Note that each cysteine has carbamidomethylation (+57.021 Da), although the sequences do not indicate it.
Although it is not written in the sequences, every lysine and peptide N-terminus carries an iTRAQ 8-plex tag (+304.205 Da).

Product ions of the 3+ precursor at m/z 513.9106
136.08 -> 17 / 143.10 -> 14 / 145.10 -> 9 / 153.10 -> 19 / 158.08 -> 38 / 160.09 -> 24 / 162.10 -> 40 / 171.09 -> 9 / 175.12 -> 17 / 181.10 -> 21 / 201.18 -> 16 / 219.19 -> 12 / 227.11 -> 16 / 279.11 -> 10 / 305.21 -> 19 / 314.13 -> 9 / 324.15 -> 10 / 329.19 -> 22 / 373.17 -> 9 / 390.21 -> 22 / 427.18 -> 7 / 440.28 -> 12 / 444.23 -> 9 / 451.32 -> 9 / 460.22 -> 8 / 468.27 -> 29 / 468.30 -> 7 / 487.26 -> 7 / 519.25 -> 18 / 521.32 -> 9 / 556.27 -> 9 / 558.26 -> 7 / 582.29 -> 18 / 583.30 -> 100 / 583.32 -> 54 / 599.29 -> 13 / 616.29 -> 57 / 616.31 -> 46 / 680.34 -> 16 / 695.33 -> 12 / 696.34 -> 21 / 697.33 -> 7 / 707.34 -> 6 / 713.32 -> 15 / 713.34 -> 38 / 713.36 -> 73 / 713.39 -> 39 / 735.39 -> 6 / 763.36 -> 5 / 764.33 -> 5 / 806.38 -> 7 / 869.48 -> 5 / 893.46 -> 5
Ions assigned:
ion	m/z
y1 +R	175.12
y3 +SQ	390.21
y4 +E	519.25
y5 +P	616.31
y6 +P	713.36
b1 +Y	468.27
b2 +D	583.30
b3 +P	680.34
y5-NH3	599.29
y6-NH3	696.34
a1	440.28
internal PPE	324.15
Imm-Y	136.08
Shortlist:
- YDPM[Oxidation]PPESQR (confidence 99%)
Modifications: oxidation on M4
Formula: C59[13C]7H102N17[15N]O22S
Precursor error: -15.7 ppm
Cleavages seen: 8 of 9
Protein match: Phosphoinositide phospholipase C (PLCG2, A0ABI7WHM1)
Position in protein: 1125-1134
Measured neutral mass: 1538.710 Da
Residues the ladder does not order: S8-Q9

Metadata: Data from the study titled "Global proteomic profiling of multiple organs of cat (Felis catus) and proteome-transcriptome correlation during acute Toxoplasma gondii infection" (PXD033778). The material is from Felis catus. Sample details: time: 7 days post-infection. Enzyme: trypsin. Source instrument: TripleTOF 5600.